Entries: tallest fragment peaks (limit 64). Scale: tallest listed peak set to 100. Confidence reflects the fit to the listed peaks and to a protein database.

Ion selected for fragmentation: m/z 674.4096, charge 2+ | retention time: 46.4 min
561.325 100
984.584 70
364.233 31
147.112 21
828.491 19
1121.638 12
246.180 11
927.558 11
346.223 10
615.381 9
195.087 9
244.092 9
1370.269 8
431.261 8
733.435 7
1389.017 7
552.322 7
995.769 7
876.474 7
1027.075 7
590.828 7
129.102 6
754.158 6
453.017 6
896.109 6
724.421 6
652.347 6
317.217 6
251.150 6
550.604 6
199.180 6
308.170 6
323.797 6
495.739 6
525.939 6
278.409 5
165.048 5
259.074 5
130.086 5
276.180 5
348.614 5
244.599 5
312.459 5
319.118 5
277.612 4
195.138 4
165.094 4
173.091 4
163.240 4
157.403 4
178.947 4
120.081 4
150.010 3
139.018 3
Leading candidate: ILHGVNVLANAVK
Confidence in the match: 99%
Alternative assignments: none close
Mods: none
Elemental formula: C61H106N18O16
Monoisotopic mass: 1346.8034 Da
Precursor error: +0.9 ppm
Share of listed intensity explained: 65%
Backbone bonds with an ion: 9 of 12
Protein: Chaperonin GroEL (groEL, A0A2K8UEQ2)
Protein positions: 16-28
Species: Candidatus Thiodictyon
Measured neutral mass: 1346.805 Da
Marked peaks: y(1) at 147.11 | y(2) at 246.18 | y(3) at 317.22 | y(4) at 431.26 | y(6) at 615.38 | y(8) at 828.49 | y(9) at 927.56 | y(10) at 984.58 | y(11) at 1121.64 | y(11)(2+) at 561.33 | b(3) at 364.23 | b(7) at 733.44 | y(1)-H2O at 129.10 | y(1)-NH3 at 130.09 | b(3)-H2O at 346.22 | a(2) at 199.18 | int HG at 195.09 | int LH at 251.15 | int LHG at 308.17

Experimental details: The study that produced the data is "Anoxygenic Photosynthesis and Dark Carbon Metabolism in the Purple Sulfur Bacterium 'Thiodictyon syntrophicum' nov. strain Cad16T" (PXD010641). Biological source: Candidatus Thiodictyon syntrophicum str. Cad16. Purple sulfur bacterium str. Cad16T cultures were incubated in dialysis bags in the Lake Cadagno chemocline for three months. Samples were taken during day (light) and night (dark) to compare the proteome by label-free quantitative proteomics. Sample conditions: strain: Cad16T; genome: GCA_002813775.1; material: cells from in situ dialysis bag culture; medium: autotrophic Pfennig's medium II; setting: Lake Cadagno chemocline, in situ. Protein digestion was performed with trypsin. Acquired on Q Exactive with HCD.